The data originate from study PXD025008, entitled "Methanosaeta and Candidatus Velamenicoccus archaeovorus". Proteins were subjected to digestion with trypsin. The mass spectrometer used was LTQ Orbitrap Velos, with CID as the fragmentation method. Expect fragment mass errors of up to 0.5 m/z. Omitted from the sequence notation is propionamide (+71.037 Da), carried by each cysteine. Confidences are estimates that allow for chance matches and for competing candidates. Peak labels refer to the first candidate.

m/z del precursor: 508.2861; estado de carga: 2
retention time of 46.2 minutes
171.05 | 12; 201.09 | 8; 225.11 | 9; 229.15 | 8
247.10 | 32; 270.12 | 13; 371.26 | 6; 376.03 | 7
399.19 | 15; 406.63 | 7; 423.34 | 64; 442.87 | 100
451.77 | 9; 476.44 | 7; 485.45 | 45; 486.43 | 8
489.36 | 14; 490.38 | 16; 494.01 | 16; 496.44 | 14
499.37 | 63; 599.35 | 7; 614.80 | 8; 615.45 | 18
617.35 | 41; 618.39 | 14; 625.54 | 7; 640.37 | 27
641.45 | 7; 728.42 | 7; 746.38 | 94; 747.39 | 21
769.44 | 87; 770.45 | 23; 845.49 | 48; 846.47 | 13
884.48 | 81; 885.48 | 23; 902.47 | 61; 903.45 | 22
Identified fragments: 247.10 y2+ +DI; 376.03 y3+ +E; 489.36 y4+ +L; 617.35 y5+ +K; 746.38 y6+ +E; 845.49 y7+ +V; 423.34 y7++; 902.47 y8+ +G; 451.77 y8++; 171.05 b2+ +LG; 270.12 b3+ +V; 399.19 b4+ +E; 640.37 b6+ +KL; 769.44 b7+ +E; 884.48 b8+ +D; 229.15 y2-H2O+; 599.35 y5-H2O+; 728.42 y6-H2O+; 371.26 a4+; 442.87 b8++ or y8-H2O++; 499.37 precursor-H2O++; 618.39 y5+ isotope; 641.45 b6+ isotope; 747.39 y6+ isotope; 770.45 b7+ isotope; 846.47 y7+ isotope; 903.45 y8+ isotope
Proposed peptides: {"LGVEKLEDI": "99%"}
Mods: none; Formula: C45H78N10O16; Monoisotopic mass: 1014.5597 Da; Mass error: -2.0 ppm; Matched intensity: 83%; Cleavages seen: 8 of 8; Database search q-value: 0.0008; Observed mass: 1014.558 Da